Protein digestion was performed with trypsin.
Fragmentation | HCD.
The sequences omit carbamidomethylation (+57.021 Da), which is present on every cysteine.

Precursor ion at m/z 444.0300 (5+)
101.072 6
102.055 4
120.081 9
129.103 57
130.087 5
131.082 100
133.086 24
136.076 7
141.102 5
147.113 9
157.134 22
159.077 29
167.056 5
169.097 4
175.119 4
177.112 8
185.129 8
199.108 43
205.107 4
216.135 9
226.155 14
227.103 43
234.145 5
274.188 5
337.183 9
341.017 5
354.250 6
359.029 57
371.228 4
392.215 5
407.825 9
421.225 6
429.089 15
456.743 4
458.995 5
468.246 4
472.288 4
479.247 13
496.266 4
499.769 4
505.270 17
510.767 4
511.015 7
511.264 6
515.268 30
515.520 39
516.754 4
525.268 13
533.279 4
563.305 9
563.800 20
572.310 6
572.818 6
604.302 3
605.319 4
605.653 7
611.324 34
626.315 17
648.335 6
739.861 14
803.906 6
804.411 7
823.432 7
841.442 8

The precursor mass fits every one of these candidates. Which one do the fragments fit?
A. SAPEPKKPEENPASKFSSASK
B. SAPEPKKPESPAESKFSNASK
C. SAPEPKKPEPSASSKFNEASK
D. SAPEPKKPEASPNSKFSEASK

A: SAPEPKKPEENPASKFSSASK.

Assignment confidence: secure
Ion assignments:
102.06 imm. E
120.08 imm. F
129.10 y1-H2O
130.09 y1-NH3
131.08 a2
147.11 y1
159.08 b2
216.14 y2-H2O
234.15 y2
337.18 y10+++
354.25 internal PKK
392.22 y4
421.23 y8++
456.74 y9++
479.25 y5
496.27 y10-H2O++
505.27 y10++
604.30 b11++
611.32 y17+++
626.32 y6
739.86 y14++
803.91 y15++
804.41 y15++ isotope
823.43 y8-H2O
841.44 y8